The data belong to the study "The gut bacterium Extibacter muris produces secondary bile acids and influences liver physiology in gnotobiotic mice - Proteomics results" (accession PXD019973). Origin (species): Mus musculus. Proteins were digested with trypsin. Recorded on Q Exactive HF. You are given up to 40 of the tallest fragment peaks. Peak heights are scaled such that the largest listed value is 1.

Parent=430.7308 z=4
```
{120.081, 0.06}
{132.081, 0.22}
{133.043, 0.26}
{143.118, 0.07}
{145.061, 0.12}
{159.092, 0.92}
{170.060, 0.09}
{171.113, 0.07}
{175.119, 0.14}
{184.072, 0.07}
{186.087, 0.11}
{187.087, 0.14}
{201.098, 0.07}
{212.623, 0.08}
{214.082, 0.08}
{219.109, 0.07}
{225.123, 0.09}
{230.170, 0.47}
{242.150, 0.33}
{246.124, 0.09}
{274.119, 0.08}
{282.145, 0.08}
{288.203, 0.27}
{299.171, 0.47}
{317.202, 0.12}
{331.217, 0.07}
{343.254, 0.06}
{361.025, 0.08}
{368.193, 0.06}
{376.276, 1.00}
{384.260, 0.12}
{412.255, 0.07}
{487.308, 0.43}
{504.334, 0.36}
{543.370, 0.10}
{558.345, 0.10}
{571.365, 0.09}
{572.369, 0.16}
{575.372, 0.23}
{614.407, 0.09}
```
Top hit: LQGIVSWGSGC(cam)AQK(tmt) (fairly high)
PTMs: carbamidomethylation on C11 and a TMT 6/10/11-plex tag on K14
Molecular formula: C72[13C]4H123N20[15N]O22S
Matched intensity: 72%
Bond coverage: 6 of 13
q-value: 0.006
Protein match: Serine protease 1 (PRSS1, P00760)
Position in protein: 210-223
Measured neutral mass: 1718.894 Da
Stretches of unproven order: L1-Q2, V5-C11
Assignments:
133.043: imm C(cam)
143.118: internal GI-CO
145.061: internal GS
159.092: imm W
171.113: internal GI
186.087: internal QG
225.123: b2-NH3
230.170: cleaved tag
242.150: b2
246.124: internal SW-CO
274.119: internal SW
282.145: b3-NH3
299.171: b3
376.276: y1
384.260: a4
412.255: b4
487.308: y2-NH3
504.334: y2
558.345: y3-NH3
575.372: y3